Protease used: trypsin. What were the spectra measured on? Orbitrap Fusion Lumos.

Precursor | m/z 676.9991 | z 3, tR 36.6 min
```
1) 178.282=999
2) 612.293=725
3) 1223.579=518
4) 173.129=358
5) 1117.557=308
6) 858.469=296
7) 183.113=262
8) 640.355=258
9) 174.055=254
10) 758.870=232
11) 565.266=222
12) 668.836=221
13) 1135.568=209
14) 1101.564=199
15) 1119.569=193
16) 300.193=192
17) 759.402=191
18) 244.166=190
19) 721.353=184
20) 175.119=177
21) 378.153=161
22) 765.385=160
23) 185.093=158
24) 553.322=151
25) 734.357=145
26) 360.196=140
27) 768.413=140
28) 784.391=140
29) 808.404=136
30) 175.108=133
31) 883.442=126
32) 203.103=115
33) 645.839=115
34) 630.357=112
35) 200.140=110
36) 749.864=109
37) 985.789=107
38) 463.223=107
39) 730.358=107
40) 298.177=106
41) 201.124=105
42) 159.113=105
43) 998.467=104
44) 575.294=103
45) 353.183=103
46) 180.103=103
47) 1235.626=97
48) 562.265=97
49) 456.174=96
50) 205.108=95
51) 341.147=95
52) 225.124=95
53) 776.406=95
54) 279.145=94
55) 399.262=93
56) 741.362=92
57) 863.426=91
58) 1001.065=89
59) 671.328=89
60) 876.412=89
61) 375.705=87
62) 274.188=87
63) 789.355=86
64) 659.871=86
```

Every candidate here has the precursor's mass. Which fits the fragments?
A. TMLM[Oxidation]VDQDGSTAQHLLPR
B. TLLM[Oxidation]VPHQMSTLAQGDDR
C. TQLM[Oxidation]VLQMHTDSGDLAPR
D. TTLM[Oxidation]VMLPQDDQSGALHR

D: TTLM[Oxidation]VMLPQDDQSGALHR. Matched b and y ions by option: 1 for A, 2 for B, 1 for C and 12 for D.

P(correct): 99%
Identified fragments: [(175.108, "a2+"), (175.119, "y1+"), (185.093, "b2-H2O+"), (203.103, "b2+"), (298.177, "b3-H2O+"), (341.147, "internal PQD"), (360.196, "internal LM[Oxidation]V"), (375.705, "y7-H2O++"), (378.153, "internal M[Oxidation]VM"), (456.174, "internal PQDD"), (463.223, "b4+"), (553.322, "y5+"), (612.293, "y11++"), (640.355, "y6+"), (668.836, "y12++"), (671.328, "p-NH3+++"), (734.357, "y13++"), (768.413, "y7+"), (883.442, "y8+"), (998.467, "y9+"), (1223.579, "y11+")]